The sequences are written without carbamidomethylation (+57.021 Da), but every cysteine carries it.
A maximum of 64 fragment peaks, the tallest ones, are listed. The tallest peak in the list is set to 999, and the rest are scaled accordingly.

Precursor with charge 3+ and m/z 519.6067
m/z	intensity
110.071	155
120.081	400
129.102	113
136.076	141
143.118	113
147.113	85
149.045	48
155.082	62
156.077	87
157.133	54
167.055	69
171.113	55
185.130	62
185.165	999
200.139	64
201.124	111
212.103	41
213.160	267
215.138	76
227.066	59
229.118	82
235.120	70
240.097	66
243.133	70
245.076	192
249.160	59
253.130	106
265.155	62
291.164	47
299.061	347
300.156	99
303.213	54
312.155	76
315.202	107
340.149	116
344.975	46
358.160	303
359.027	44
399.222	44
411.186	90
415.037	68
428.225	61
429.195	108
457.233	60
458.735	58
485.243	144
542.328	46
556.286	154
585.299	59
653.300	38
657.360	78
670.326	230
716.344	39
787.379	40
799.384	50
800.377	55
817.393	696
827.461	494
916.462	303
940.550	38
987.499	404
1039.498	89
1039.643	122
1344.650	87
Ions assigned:
y1: 147.113
y3: 291.164
y4: 428.225
y5: 485.243
y6: 556.286
y7: 670.326
y8: 817.393
y9: 916.462
y9(2+): 458.735
y10: 987.499
y13: 1344.650
b2: 213.160
b4: 457.233
y1-18: 129.102
y7-17: 653.300
y8-18: 799.384
a2: 185.165
int. AV-28: 143.118
int. IA-28: 157.133
int. AV: 171.113
int. IA: 185.130
int. DI-28: 201.124
int. LE-28: 215.138
int. ED-18: 227.066
int. DI: 229.118
int. LE: 243.133
int. ED: 245.076
int. DIA: 300.156
int. LED-18: 340.149
int. LED: 358.160
int. DIAV: 399.222
int. EDIA: 429.195
imm H: 110.071
imm F: 120.081
Call: VLEDIAVFNAGHGSK
Certainty: 99%
Molecular formula: C69H109N19O22
Precursor mass error: -0.8 ppm
Share of listed intensity explained: 68%
Protein: Uncharacterized protein (NEMVEDRAFT_v1g160405, A7RM62)
Residues: 65-79
Residues whose order the peaks leave open: V1-L2, E3-D4, G13-S14

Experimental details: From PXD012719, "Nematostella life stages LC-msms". The sample was prepared from Nematostella vectensis. Digested with trypsin. The measurements were made on Q Exactive. Multiply charged fragments may be listed at their singly charged m/z, since the data were charge-deconvoluted.